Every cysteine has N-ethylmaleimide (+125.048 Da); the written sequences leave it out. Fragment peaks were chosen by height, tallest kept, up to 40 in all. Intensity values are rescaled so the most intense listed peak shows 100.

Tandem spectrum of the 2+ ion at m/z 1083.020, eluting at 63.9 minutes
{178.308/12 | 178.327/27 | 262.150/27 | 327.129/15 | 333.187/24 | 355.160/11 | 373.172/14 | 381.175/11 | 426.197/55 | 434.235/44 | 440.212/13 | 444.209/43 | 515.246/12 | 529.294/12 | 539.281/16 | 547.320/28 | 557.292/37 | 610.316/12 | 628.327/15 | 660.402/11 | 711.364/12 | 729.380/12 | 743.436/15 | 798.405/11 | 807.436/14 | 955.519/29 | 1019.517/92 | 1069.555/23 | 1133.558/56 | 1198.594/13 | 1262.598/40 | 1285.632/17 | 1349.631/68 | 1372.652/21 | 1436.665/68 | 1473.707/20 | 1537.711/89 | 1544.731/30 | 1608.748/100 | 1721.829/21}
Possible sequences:
  GDVTAIATSSENPDM[Oxidation]ILTASR - 99%
Theoretical neutral mass: 2164.0318 Da; Intensity explained: 88%; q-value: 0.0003; Measured neutral mass: 2164.025 Da; Residues the ladder does not order: G1-T4, P13-D14, S20-R21
Fragment ions:
  1608.75 y15
  1019.52 y9
  1537.71 y14
  1436.67 y13
  1349.63 y12
  1133.56 y10
  426.20 b5-18
  434.24 y4
  444.21 b5
  1262.60 y11
  557.29 b6
  955.52 y9-64
  547.32 y5
  262.15 y2
  333.19 y3
  1069.56 y10-64
  1721.83 y16
  1473.71 y14-64
  1285.63 y12-64
  539.28 b6-18
  327.13 NPD internal
  628.33 b7
  743.44 y7-64
  807.44 y7
  373.17 b4
  529.29 a6
  610.32 b7-18
  711.36 b8-18
  729.38 b8
  355.16 b4-18
  660.40 y6
  798.41 b9-18

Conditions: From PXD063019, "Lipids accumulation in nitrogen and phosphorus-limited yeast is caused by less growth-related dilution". Species listed for the study: Yarrowia lipolytica and Rhodotorula toruloides. Experimental condition: strain: IFO0880; material: cells; method: label-free data-dependent acquisition, Orbitrap Fusion Lumos. Proteolytic enzyme: trypsin. Fragmentation mode: HCD.